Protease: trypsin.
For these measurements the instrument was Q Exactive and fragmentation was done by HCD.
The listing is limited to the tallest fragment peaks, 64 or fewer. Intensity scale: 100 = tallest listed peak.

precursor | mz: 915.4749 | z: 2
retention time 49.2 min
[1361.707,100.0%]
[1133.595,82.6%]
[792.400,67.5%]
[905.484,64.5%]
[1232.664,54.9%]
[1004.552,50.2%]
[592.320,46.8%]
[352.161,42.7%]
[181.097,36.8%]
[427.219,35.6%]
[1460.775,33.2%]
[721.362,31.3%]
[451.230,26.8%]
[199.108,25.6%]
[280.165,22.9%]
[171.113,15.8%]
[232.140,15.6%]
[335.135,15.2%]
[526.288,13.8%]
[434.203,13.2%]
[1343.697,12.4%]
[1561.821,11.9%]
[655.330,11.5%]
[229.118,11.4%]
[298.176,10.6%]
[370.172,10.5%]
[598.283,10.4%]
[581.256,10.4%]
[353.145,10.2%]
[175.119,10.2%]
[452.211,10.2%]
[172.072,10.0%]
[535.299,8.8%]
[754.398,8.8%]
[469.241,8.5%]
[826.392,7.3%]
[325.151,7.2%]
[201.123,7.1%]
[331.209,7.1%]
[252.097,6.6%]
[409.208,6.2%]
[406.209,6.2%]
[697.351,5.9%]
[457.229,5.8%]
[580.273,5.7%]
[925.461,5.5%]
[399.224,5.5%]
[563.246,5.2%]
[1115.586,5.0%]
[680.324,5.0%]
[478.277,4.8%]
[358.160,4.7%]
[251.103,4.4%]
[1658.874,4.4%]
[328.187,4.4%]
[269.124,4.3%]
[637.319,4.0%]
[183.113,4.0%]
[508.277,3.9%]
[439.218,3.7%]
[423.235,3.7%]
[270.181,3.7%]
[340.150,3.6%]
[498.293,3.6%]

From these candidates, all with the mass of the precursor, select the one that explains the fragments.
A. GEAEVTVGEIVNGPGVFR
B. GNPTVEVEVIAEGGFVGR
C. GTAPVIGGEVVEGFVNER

B, GNPTVEVEVIAEGGFVGR.

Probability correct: 0.99
Peak labels:
mz,ion
171.113,PT-CO internal
172.072,b2
175.119,y1
181.097,PT-H2O internal
183.113,TV-H2O internal
199.108,PT internal
201.123,TV internal
229.118,VE internal
232.140,y2
252.097,b3-NH3
269.124,b3
280.165,PTV-H2O internal
298.176,PTV internal
328.187,VEV internal
331.209,y3
340.150,EVE-H2O internal
352.161,b4-H2O
353.145,b4-NH3
358.160,EVE internal
370.172,b4
427.219,PTVE internal
451.230,b5-H2O
452.211,b5-NH3
457.229,VEVE internal
469.241,b5
478.277,y4
526.288,PTVEV internal
535.299,y5
580.273,b6-H2O
581.256,b6-NH3
592.320,y6
598.283,b6
655.330,PTVEVE internal
680.324,b7-NH3
697.351,b7
721.362,y7
792.400,y8
826.392,b8
905.484,y9
925.461,b9
1004.552,y10
1115.586,y11-H2O
1133.595,y11
1232.664,y12
1343.697,y13-H2O
1361.707,y13
1460.775,y14
1561.821,y15
1658.874,y16